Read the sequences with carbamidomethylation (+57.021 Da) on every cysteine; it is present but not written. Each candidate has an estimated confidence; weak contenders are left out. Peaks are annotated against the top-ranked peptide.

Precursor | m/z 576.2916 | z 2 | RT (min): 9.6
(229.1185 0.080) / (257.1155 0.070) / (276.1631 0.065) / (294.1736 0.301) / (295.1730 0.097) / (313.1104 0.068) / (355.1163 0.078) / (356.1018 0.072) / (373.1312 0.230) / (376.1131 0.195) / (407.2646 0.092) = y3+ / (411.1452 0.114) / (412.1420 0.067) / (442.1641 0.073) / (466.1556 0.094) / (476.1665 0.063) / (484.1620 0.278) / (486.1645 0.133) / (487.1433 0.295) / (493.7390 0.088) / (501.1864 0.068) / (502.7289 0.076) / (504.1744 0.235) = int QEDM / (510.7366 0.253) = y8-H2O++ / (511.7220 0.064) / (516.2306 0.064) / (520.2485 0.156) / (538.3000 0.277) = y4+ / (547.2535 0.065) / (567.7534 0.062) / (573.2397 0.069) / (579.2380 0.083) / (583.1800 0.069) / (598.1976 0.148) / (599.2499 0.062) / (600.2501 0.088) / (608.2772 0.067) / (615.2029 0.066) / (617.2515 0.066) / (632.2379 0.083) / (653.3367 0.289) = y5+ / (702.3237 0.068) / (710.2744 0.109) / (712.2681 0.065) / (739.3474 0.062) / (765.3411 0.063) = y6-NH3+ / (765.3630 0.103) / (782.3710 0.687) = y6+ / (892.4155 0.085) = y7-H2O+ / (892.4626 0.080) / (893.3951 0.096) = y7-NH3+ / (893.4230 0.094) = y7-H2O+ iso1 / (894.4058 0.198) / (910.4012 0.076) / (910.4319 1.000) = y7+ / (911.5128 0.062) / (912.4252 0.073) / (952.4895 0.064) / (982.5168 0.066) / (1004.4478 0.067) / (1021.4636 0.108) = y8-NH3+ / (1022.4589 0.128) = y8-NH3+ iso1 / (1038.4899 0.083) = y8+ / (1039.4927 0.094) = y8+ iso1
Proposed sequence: LQQEDMIFK [0.99]
PTMs: none | Chemical formula: C51H82N12O16S | Mass error: -0.5 ppm | Intensity explained: 42% | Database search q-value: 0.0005 | Protein: Cilia- and flagella-associated protein 91 (Cfap91, Q8BRC6) | Protein positions: 624-632

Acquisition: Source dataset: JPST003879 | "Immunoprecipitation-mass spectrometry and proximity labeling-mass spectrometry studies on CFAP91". The sample comes from Mus musculus. Sample details: method: nanoLC-MS/MS, timsTOF Pro. Protein digestion was performed with trypsin.